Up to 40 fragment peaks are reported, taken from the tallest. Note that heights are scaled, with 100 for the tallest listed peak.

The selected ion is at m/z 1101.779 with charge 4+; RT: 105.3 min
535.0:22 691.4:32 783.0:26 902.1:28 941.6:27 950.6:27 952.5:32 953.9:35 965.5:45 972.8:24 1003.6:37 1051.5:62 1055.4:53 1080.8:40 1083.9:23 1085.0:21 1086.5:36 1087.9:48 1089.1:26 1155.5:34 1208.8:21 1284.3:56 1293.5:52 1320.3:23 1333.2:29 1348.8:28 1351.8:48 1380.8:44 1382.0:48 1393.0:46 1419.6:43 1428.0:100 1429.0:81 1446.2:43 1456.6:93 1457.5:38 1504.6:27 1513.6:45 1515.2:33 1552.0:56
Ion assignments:
- 1293.5: y21(2+)
- 1428.0: y24(2+)
- 952.5: y24(3+)
- 1456.6: y25(2+)
- 1155.5: y31(3+)
- 941.6: b9
- 1208.8: b12
- 1380.8: b14
Ranked matches:
  EGSAPWSILGPLTAIGPTAEDTMVWLQQHYGDVDVM(ox)SIM(ox)R | long shot
  EGSAPWSILGPLTAIGPTAEDTM(ox)VWLQQHYGDVDVM(ox)SIMR | long shot
  EGSAPWSILGPLTAIGPTAEDTM(ox)VWLQQHYGDVDVMSIM(ox)R | long shot
Neutral mass: 4403.087 Da

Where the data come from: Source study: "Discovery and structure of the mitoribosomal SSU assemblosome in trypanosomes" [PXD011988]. The sample was obtained from Trypanosoma brucei brucei TREU927. The protein sample was treated with trypsin for digestion. Spectrometer: LTQ Orbitrap Elite. Low-resolution MS/MS; allow 0.5 m/z on fragment masses.